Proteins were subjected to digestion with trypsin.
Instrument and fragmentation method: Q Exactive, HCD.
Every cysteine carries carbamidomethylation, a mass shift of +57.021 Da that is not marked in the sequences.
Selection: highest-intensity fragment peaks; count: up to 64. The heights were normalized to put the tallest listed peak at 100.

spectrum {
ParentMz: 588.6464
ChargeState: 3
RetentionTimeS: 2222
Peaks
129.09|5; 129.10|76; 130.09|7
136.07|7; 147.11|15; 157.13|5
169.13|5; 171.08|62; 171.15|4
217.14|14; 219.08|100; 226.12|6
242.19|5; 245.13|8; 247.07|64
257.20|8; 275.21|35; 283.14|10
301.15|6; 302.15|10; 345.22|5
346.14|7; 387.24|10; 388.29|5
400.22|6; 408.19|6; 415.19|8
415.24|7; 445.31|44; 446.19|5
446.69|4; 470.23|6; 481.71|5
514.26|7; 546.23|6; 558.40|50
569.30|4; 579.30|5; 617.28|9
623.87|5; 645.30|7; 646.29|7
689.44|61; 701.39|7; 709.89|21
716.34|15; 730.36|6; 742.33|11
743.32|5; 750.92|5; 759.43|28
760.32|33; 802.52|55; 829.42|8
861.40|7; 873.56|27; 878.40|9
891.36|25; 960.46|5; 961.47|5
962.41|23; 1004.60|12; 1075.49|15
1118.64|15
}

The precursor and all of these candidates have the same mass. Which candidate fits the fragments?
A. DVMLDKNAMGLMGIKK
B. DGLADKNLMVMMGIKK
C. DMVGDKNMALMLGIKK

C, i.e. DMVGDKNMALMLGIKK. b and y ions matched: 9 for A, 4 for B and 23 for C.

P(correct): 99%
Marked peaks:
147.11	y1
275.21	y2
388.29	y3
445.31	y4
558.40	y5
689.44	y6
345.22	y6++
802.52	y7
873.56	y8
1004.60	y9
1118.64	y10
623.87	y11++
709.89	y13++
759.43	y14++
247.07	b2
346.14	b3
646.29	b6
760.32	b7
891.36	b8
446.19	b8++
962.41	b9
481.71	b9++
1075.49	b10
129.10	y1-H2O
130.09	y1-NH3
257.20	y2-H2O
701.39	y13-NH3++
750.92	y14-NH3++
742.33	b7-H2O
219.08	a2
217.14	int(LM-CO)
242.19	int(IK)
245.13	int(LM)
301.15	int(GDK)
302.15	int(MLG)
400.22	int(VGDK)
415.19	int(GDKN)
415.24	int(LMLG)